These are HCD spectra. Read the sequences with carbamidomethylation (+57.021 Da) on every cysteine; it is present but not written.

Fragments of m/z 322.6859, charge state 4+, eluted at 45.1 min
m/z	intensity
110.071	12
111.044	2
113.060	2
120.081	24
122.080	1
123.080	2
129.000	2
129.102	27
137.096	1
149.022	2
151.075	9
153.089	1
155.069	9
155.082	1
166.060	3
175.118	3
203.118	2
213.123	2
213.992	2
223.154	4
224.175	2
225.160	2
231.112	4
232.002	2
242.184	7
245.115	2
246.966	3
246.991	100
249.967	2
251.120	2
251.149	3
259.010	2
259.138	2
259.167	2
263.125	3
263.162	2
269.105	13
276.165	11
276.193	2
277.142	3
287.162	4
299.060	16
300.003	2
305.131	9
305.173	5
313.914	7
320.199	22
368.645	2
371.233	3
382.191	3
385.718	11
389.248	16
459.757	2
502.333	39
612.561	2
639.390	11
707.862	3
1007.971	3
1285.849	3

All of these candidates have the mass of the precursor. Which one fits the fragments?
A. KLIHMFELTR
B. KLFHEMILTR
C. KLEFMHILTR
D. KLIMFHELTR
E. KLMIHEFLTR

C: KLEFMHILTR.

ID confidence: high
Explained peaks: y1 = 175.118 | y2 = 276.165 | y3 = 389.248 | y4 = 502.333 | y5 = 639.390 | y5^2 = 320.199 | y6^2 = 385.718 | b2 = 242.184 | b3 = 371.233 | y2-NH3 = 259.138 | b2-H2O = 224.175 | b2-NH3 = 225.160 | internal-MHI = 382.191 | Imm-H = 110.071 | Imm-F = 120.081